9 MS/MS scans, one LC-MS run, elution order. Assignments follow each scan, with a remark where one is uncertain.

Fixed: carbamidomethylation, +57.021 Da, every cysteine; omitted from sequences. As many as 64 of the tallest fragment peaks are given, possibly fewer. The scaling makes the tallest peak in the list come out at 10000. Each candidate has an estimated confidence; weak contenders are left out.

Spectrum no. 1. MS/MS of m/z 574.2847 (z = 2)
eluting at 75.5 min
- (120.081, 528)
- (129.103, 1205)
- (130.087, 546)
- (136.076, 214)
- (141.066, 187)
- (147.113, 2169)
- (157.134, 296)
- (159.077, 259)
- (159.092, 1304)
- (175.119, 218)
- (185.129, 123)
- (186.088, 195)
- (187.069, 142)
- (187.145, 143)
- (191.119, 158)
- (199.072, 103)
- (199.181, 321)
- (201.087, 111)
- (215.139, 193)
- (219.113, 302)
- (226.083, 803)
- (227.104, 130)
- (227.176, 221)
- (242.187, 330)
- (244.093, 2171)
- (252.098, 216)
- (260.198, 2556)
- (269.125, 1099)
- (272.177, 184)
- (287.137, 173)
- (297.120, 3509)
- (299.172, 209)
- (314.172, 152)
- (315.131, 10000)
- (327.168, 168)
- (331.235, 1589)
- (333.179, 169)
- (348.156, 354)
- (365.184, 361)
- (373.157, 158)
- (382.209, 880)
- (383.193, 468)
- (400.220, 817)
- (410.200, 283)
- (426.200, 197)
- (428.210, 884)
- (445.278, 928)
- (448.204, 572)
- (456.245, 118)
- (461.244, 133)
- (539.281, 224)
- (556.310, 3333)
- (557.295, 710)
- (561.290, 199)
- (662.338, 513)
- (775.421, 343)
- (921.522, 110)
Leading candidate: GEWLTIN[Deamidated]GEK
Est. probability: 0.90
Alternatives: none
Explained intensity: 17% | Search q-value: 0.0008 | Measured neutral mass: 1146.555 Da
Assignments:
- y1-H2O, 129.103
- y1-NH3, 130.087
- y1, 147.113
- a2, 159.077
- immonium W, 159.092
- b2, 187.069
- y3, 333.179
- y4, 448.204
- y5, 561.290
- y6, 662.338
- y7, 775.421

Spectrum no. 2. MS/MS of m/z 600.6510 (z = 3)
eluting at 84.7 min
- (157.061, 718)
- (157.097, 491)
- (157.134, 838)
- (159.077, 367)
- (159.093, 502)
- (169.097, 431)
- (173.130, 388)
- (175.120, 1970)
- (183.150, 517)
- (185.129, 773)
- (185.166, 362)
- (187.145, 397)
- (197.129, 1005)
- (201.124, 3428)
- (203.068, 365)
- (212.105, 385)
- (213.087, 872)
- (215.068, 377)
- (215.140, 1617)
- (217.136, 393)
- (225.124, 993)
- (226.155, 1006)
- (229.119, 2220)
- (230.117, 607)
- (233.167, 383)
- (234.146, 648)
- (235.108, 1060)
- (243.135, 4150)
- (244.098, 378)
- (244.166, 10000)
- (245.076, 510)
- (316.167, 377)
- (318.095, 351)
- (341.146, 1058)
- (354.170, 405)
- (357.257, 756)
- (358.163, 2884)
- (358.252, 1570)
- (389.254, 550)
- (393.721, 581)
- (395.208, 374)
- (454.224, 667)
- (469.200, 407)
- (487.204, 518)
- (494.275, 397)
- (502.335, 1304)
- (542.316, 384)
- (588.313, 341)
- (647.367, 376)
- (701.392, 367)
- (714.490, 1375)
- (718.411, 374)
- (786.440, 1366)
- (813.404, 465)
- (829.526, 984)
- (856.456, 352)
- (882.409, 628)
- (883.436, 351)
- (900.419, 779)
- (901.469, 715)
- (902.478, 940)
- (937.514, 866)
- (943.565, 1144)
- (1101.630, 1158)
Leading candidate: LSGHVGFDSLPDQLVSK isolated at M+1
Est. probability: 0.80
Alternatives: none of these - 0.20
Measured neutral mass: 1798.931 Da (M+1 peak)
Assignments:
- a2, 173.130
- b2, 201.124
- y4-NH3++, 215.140
- y2, 234.146
- y7++, 393.721
- b4, 395.208
- b5, 494.275
- y7, 786.440
- b8, 813.404
- b9-H2O, 882.409
- b9, 900.419

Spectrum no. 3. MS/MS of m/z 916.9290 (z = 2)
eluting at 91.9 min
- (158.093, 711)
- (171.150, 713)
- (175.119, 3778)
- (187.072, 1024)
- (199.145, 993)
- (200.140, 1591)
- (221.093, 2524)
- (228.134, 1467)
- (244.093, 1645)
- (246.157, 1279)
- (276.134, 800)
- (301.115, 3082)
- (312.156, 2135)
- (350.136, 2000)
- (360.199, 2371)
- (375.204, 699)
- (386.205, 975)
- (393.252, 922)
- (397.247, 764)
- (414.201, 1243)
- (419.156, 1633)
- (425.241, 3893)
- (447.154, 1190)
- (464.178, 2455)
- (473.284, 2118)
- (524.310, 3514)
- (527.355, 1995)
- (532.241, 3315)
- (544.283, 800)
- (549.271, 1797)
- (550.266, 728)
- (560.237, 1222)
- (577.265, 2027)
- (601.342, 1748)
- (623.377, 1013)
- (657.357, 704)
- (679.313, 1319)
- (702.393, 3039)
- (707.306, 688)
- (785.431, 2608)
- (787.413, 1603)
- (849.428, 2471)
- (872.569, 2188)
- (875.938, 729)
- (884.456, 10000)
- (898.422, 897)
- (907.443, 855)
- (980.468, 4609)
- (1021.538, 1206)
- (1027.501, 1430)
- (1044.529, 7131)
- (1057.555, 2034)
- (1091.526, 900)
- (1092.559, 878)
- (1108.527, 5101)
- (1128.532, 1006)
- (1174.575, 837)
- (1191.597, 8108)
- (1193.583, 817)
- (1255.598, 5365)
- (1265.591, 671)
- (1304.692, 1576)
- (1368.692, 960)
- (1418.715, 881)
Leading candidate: YGENLFQMM[Oxidation]TQLNAR isolated at M+1
Est. probability: 0.98
Alternatives: none
Explained intensity: 54% | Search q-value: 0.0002 | Measured neutral mass: 1831.843 Da (M+1 peak)
Assignments:
- y1-NH3, 158.093
- y1, 175.119
- b2, 221.093
- y2, 246.157
- GEN internal, 301.115
- b3, 350.136
- y3, 360.199
- NLF internal, 375.204
- GENL internal, 414.201
- b4-NH3, 447.154
- b4, 464.178
- y4, 473.284
- a5, 549.271
- b5-NH3, 560.237
- b5, 577.265
- y5, 601.342
- y6, 702.393
- b6-NH3, 707.306
- y7-CH4SO, 785.431
- y7, 849.428
- y8, 980.468
- y9-CH4SO, 1044.529
- y9, 1108.527
- y10-CH4SO, 1191.597
- y10, 1255.598
- y11, 1368.692

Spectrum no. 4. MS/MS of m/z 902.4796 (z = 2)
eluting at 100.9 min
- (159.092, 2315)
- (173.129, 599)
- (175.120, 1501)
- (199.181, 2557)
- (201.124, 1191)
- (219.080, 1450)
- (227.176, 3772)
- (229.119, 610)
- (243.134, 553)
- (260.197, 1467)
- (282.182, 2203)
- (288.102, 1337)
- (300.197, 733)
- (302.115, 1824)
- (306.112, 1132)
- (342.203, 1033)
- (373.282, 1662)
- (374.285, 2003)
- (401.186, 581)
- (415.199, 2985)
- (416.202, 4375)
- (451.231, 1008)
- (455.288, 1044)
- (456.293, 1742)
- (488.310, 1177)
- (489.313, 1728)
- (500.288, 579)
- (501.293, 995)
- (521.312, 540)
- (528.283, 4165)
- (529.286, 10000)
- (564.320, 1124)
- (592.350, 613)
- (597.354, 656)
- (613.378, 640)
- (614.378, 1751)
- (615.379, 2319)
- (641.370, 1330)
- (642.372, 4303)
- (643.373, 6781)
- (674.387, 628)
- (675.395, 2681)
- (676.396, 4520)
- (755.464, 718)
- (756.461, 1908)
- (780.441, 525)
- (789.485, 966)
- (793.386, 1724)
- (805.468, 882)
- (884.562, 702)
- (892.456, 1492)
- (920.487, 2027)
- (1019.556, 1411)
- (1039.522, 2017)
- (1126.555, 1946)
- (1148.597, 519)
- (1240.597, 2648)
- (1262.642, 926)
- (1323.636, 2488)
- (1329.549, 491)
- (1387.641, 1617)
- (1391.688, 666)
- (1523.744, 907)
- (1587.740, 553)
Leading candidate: LSVLENEVN[Deamidated]NVANFIK
Est. probability: 0.80
Alternatives: LSVLENEVNN[Deamidated]VANFIK - 0.10
Measured neutral mass: 1802.945 Da
Assignments, taking the likeliest candidate:
- a2, 173.129
- b2, 201.124
- y2, 260.197
- b3-H2O, 282.182
- b3, 300.197
- y4, 521.312
- y5, 592.350
- y6-NH3, 674.387
- y7, 805.468
- y8, 920.487
- y9, 1019.556
- y10, 1148.597
- y11, 1262.642
- y12, 1391.688

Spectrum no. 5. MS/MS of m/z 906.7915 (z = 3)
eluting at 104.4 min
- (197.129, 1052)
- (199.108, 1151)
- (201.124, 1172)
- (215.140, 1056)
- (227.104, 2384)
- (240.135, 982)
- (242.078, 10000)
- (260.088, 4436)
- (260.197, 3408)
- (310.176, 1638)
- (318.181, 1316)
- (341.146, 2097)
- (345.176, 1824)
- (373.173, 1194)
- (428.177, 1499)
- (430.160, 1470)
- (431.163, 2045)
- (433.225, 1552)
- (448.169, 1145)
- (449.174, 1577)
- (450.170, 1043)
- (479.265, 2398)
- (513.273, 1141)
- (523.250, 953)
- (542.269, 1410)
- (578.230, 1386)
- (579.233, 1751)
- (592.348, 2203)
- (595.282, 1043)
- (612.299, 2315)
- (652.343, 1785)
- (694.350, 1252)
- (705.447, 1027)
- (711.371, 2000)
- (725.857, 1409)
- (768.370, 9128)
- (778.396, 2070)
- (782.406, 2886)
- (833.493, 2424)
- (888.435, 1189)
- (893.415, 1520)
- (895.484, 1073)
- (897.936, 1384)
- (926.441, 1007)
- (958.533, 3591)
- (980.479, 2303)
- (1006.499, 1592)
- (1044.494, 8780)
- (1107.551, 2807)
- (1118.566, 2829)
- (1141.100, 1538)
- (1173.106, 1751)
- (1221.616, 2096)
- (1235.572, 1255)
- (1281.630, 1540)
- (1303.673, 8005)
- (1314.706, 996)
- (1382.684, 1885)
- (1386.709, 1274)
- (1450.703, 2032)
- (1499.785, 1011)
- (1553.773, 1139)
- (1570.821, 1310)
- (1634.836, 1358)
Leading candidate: DSGLPENSLAVAIM[Oxidation]PVTLDTEMNRK isolated at M+1
Est. probability: 0.90
Alternatives: none
Explained intensity: 39% | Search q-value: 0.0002 | Measured neutral mass: 2717.353 Da (M+1 peak)
Assignments:
- b3-H2O, 242.078
- b3, 260.088
- PEN internal, 341.146
- a4, 345.176
- b4, 373.173
- PENS internal, 428.177
- PENSLA internal, 612.299
- y11++, 652.343
- y12++, 725.857
- y6, 778.396
- y13++, 782.406
- y7, 893.415
- y8, 1006.499
- y9, 1107.551
- y21-CH4SO++, 1141.100
- y21++, 1173.106
- y11, 1303.673
- y12-CH4SO, 1386.709
- y12, 1450.703
- y14, 1634.836

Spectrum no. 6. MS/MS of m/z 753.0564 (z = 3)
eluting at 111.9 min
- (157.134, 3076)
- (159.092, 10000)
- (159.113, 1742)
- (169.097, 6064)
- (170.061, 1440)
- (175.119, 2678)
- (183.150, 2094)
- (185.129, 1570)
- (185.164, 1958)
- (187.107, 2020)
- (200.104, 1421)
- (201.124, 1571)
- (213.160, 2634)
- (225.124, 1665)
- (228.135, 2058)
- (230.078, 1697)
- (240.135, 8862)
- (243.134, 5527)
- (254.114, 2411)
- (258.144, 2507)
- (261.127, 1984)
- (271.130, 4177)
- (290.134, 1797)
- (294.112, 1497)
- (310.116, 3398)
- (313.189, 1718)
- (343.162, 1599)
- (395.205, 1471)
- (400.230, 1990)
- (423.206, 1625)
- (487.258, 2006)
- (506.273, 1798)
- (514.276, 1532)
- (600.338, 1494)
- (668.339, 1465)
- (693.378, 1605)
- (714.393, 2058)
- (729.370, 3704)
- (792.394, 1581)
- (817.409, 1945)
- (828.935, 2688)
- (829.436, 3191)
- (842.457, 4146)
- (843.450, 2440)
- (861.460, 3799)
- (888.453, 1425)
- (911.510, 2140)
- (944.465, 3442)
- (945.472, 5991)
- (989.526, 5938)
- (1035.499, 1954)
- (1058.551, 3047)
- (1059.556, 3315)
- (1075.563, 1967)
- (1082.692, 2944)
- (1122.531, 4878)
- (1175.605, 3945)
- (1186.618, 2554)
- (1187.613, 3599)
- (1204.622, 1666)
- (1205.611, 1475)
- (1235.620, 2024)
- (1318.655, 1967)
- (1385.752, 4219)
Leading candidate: VSALNDPSSPLWFITNHMVK isolated at M+1
Est. probability: 0.90
Alternatives: none
Explained intensity: 37% | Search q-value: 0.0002 | Measured neutral mass: 2256.147 Da (M+1 peak)
Assignments:
- immonium W, 159.092
- a2, 159.113
- b2-H2O, 169.097
- b2, 187.107
- b3-H2O, 240.135
- b3, 258.144
- LND internal, 343.162
- y4, 514.276
- PSSPLW internal, 668.339
- y11++, 693.378
- y6, 729.370
- y14++, 828.935
- y14++ isotope, 829.436
- y7, 842.457
- y8, 989.526
- y9, 1175.605
- y11, 1385.752

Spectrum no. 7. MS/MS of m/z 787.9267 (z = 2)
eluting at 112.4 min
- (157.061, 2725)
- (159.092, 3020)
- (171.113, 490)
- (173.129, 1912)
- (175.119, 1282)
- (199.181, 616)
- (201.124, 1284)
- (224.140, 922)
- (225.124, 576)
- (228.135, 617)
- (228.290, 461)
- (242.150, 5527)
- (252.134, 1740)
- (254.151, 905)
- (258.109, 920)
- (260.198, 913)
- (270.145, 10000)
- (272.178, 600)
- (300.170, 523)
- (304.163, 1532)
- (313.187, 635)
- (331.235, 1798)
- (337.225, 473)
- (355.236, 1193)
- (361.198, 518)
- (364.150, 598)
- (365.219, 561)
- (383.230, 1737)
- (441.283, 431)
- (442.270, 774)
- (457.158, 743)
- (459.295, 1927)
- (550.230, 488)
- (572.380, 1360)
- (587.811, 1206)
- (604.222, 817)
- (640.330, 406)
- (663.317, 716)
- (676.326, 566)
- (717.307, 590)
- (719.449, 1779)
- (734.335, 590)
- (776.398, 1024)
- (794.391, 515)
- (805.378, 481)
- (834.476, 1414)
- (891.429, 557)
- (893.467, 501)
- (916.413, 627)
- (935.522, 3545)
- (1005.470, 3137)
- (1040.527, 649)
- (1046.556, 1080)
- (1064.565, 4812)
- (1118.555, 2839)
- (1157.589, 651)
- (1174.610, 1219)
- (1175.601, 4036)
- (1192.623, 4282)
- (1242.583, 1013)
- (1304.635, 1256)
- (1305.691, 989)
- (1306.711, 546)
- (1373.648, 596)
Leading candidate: [Acetyl]-GGLIQETDFLQALK
Est. probability: 0.75
Alternatives: none of these - 0.25
Measured neutral mass: 1573.839 Da
Assignments:
- b2, 157.061
- GL internal, 171.113
- a3, 242.150
- b3-H2O, 252.134
- QE internal, 258.109
- y2, 260.198
- b3, 270.145
- LQA internal, 313.187
- y3, 331.235
- a4, 355.236
- TDF internal, 364.150
- b4-H2O, 365.219
- b4, 383.230
- y4-H2O, 441.283
- y4-NH3, 442.270
- y4, 459.295
- y5, 572.380
- y10-H2O++, 587.811
- b6, 640.330
- y6, 719.449
- y7, 834.476
- y8, 935.522
- y9-H2O, 1046.556
- y9, 1064.565
- y10-H2O, 1174.610
- y10-NH3, 1175.601
- y10, 1192.623

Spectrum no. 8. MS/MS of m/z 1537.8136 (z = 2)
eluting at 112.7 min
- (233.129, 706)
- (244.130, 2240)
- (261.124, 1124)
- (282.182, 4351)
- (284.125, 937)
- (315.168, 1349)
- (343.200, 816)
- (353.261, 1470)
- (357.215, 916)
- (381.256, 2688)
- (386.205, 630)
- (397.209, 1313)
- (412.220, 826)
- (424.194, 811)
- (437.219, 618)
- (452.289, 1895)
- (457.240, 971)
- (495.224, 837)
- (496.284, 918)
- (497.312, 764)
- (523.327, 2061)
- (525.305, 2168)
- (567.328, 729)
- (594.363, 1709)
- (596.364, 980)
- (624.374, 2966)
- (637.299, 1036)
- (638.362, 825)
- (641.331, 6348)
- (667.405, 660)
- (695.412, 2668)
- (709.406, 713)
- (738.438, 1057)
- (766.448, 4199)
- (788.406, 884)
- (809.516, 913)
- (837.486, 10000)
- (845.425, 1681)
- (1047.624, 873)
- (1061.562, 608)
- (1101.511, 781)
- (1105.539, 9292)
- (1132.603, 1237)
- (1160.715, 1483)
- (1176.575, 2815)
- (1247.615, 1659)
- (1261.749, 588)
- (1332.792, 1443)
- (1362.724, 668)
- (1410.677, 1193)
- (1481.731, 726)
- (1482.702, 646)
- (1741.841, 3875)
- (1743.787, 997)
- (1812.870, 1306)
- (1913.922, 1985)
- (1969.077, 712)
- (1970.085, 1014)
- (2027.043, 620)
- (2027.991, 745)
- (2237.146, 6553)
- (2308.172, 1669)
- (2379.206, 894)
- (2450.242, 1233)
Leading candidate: KDPALVAAAPLITAPYAYAAPYGFPYYAK isolated at M+1
Est. probability: 0.99
Alternatives: none
Explained intensity: 78% | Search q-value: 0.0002 | Measured neutral mass: 3073.613 Da (M+1 peak)
Assignments:
- PY-CO internal, 233.129
- b2, 244.130
- PY internal, 261.124
- PAL internal, 282.182
- DPA internal, 284.125
- DPAL internal, 397.209
- b4, 412.220
- PALVA internal, 452.289
- PYAY internal, 495.224
- a5, 497.312
- PALVAA internal, 523.327
- b5, 525.305
- b6, 624.374
- PYAYAA internal, 637.299
- y5, 641.331
- b7, 695.412
- b8, 766.448
- y6, 788.406
- b9, 837.486
- y7, 845.425
- b11, 1047.624
- y9, 1105.539
- b12, 1160.715
- y10, 1176.575
- y11, 1247.615
- b13, 1261.749
- b14, 1332.792
- y12, 1410.677
- y13, 1481.731
- y15, 1741.841
- y16, 1812.870
- y17, 1913.922
- b20, 1969.077
- b20 isotope, 1970.085
- y20, 2237.146
- y21, 2308.172
- y22, 2379.206
- y23, 2450.242

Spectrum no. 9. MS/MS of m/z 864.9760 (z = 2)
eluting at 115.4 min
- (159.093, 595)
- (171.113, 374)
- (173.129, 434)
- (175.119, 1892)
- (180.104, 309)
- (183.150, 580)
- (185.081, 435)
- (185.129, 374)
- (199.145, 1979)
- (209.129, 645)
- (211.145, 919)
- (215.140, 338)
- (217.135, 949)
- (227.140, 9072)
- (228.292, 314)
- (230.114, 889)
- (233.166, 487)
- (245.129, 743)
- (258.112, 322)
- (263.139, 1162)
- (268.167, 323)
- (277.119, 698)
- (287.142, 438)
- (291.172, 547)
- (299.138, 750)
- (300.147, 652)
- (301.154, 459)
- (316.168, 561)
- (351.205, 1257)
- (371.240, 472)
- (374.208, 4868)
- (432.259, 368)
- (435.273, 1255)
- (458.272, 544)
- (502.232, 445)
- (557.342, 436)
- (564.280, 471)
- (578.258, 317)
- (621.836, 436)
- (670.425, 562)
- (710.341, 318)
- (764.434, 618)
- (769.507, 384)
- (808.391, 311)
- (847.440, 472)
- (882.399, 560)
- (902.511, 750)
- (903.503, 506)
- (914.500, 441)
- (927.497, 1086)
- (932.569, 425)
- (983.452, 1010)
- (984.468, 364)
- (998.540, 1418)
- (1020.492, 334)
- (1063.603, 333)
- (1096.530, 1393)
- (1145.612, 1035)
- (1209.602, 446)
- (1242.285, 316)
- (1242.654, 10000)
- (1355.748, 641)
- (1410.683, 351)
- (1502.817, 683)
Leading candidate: [Acetyl]-IAFLPFAYTLDLFR
Est. probability: 0.85
Alternatives: none of these - 0.15
Explained intensity: 63% | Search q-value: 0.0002 | Measured neutral mass: 1727.937 Da
Assignments:
- y1, 175.119
- LP-CO internal, 183.150
- a2, 199.145
- b2-H2O, 209.129
- LP internal, 211.145
- TL internal, 215.140
- PF-CO internal, 217.135
- b2, 227.140
- PF internal, 245.129
- PFA internal, 316.168
- b3, 374.208
- y3, 435.273
- y10++, 621.836
- y6, 764.434
- y7, 927.497
- y8, 998.540
- y9, 1145.612
- y10, 1242.654
- y11, 1355.748
- y12, 1502.817

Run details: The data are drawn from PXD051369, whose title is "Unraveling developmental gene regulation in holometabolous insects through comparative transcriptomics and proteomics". Sample from Bombyx mori. Recorded for this sample: material: whole animal; time: pupa, day 3 post-pupation; stage: pupa. Proteins were proteolysed with trypsin. The peptide ions were fragmented by HCD; the mass spectrometer was Orbitrap Exploris 480.